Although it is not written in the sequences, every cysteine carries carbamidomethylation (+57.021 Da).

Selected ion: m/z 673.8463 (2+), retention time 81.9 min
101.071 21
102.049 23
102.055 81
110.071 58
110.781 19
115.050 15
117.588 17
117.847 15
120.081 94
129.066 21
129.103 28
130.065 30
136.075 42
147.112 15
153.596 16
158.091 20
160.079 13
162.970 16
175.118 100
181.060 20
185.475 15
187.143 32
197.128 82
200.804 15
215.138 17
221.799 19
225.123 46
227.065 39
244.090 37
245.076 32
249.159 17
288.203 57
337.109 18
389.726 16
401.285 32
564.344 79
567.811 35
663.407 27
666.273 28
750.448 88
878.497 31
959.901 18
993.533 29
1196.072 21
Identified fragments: {"imm(Q)": 101.07, "imm(E)": 102.06, "imm(Y)": 136.08, "y1-17": 158.09, "y1": 175.12, "a2": 197.13, "b2": 225.12, "internal ED-18": 227.07, "internal DQ": 244.09, "internal ED": 245.08, "y2": 288.20, "y3": 401.29, "y4": 564.34, "b6-18": 666.27, "y6": 750.45, "y7": 878.50, "y8": 993.53}
What it could be:
* [Gln->pyro-Glu]-QLEDQSVYILR | confident
Modifications: cyclisation to pyroglutamate on the N-terminus
Monoisotopic mass: 1345.6878 Da
Precursor error: -7.2 ppm
Explained intensity: 57%
Protein match: Sulfate adenylyltransferase subunit 2 (cysD, A0A0K2G762)
Position in protein: 6-16
Protein's organism: Nitrospira moscoviensis
Neutral mass: 1345.678 Da

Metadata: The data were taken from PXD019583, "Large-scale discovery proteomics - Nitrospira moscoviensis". Sample from Nitrospira moscoviensis. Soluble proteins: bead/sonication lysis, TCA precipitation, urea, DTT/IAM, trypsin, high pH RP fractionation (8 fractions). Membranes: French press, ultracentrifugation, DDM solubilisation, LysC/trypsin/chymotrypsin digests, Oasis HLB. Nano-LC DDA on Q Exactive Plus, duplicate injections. Digestion: trypsin.